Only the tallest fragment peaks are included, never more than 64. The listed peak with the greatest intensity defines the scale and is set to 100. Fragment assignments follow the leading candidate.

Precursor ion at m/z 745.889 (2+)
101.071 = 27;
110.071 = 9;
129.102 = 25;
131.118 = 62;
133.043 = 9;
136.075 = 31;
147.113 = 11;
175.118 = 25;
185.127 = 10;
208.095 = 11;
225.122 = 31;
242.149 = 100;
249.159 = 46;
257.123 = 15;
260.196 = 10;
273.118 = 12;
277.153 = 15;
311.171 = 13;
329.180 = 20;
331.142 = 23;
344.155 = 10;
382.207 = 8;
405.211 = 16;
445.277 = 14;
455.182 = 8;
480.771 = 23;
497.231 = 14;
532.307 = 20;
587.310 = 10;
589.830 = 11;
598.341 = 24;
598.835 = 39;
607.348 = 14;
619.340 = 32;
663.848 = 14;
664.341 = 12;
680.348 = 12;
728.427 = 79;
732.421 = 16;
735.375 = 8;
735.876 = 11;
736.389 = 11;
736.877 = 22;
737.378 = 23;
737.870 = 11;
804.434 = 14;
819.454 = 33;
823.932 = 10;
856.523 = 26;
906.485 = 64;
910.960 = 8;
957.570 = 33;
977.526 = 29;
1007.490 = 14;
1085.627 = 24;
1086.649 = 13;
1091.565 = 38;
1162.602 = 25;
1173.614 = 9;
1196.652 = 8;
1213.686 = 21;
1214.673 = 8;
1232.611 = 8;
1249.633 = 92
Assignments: [(147.113, "y1+"), (260.196, "y2+"), (445.277, "y4+"), (532.307, "y5+"), (619.340, "y6+"), (732.421, "y7+"), (819.454, "y8+"), (906.485, "y9+"), (977.526, "y10+"), (1091.565, "y11+"), (1162.602, "y12+"), (1249.633, "y13+"), (242.149, "b2+"), (329.180, "b3+"), (129.102, "y1-H2O+"), (1232.611, "y13-NH3+"), (680.348, "y14-H2O++"), (225.122, "b2-NH3+"), (311.171, "b3-H2O+"), (382.207, "b4-H2O+"), (497.231, "b5-NH3+"), (737.378, "parent-NH3++"), (257.123, "internal ANA"), (273.118, "internal SAN"), (344.155, "internal SANA"), (101.071, "imm(Q)")]
Best match: LQSANASSLSSGQLK (99%)
PTMs: none
Elemental formula: C61H107N19O24
Calculated mass: 1489.7736 Da
Matched intensity: 49%
Cleavages seen: 12 of 14
Protein's organism: Homo sapiens
Measured neutral mass: 1489.763 Da

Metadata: The sample derives from Homo sapiens. Recorded for this sample: material: cultured cells; method: SILAC triplex (light, medium, heavy), Q Exactive HCD DDA; mixed cell types: embryonic stem cells, embryonic stem cell-derived MSC, bone marrow-derived MSC; extract: chromatin-bound protein fraction; fraction: 12. Spectra were acquired by HCD fragmentation.